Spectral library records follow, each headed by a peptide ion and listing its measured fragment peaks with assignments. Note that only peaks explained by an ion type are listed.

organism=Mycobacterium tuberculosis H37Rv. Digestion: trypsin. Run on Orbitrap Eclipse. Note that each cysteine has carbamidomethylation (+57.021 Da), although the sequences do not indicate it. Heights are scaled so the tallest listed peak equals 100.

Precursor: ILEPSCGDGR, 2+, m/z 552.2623
158.093 [15.1] <y1-NH3>
175.119 [81.6] <y1>
199.180 [60.2] <a2>
227.175 [41.1] <b2>
232.141 [20.0] <y2>
282.616 [8.5] <y5²⁺>
374.655 [23.8] <y7²⁺>
404.193 [13.8] <y4>
651.255 [12.4] <y6>
748.305 [100.0] <y7>
859.327 [11.9] <y8-H2O>
877.348 [34.1] <y8>
Reliability: very strong